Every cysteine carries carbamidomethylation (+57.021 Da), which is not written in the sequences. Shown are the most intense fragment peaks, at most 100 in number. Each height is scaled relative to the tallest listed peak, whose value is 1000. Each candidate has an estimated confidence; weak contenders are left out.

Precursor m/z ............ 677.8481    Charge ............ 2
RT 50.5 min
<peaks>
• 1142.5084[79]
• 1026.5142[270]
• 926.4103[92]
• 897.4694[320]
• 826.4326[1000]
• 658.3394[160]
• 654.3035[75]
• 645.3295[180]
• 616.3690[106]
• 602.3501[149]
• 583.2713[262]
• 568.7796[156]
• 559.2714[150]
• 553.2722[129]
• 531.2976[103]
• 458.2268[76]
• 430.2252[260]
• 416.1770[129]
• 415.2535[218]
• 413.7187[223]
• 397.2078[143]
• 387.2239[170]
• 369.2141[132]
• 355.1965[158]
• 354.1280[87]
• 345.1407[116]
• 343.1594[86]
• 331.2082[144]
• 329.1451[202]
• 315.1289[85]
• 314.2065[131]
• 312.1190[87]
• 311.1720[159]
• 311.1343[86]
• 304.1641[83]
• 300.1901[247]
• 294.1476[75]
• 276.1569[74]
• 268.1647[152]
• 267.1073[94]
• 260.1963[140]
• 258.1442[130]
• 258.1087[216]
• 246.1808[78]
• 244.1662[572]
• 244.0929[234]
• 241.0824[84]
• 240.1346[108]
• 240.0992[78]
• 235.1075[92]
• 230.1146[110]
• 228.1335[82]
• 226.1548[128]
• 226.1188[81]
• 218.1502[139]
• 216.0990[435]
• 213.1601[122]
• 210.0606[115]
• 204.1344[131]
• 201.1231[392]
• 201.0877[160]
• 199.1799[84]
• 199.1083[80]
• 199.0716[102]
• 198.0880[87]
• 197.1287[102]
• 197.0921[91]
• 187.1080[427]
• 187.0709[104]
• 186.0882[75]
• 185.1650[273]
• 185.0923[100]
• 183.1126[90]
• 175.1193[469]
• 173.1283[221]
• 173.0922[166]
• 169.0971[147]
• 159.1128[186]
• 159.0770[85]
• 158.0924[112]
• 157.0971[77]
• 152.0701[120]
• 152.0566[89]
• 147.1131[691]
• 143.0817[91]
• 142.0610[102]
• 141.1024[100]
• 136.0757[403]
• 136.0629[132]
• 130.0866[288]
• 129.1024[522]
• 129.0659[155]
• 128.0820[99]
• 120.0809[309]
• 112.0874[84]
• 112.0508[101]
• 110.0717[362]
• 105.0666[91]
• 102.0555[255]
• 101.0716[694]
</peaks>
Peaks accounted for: immonium Q = 101.0716; immonium E = 102.0555; y1-H2O = 129.1024; y1-NH3 = 130.0866; y1 = 147.1131; a2 = 173.1283; b2-H2O = 183.1126; b2 = 201.1231; y2-H2O = 226.1548; internal APA = 240.1346; y2 = 244.1662; internal PAV = 268.1647; internal QEA-H2O = 311.1343; b3-H2O = 311.1720; internal QEA = 329.1451; internal SQE = 345.1407; y3-H2O = 355.1965; internal PAVE = 397.2078; y8²⁺ = 413.7187; internal SQEA = 416.1770; y4 = 430.2252; b4 = 458.2268; y5 = 559.2714; y11-H2O²⁺ = 568.7796; internal PAVEGE = 583.2713; y6 = 658.3394; y8 = 826.4326; y9 = 897.4694; y10 = 1026.5142
Best candidate: LSQEAPAVEGEPK - confident
Modified residues: none | Chemical formula: C58H95N15O22 | Calculated mass: 1353.6776 Da | Precursor error: +3.0 ppm | Matched intensity: 44% | Backbone bonds with an ion: 9 of 12 | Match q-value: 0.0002 | Neutral mass: 1353.682 Da

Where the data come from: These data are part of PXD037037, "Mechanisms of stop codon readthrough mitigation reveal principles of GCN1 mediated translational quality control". Species listed for the study: Caenorhabditis elegans and Homo sapiens. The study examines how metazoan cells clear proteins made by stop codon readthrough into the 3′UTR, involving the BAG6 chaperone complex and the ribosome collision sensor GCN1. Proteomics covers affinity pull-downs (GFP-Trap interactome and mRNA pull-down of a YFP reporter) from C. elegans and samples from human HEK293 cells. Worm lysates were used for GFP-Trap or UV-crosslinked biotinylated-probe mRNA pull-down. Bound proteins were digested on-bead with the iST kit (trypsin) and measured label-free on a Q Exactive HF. Proteolysis: trypsin. The peptide ions were fragmented by HCD; the mass spectrometer was Q Exactive HF.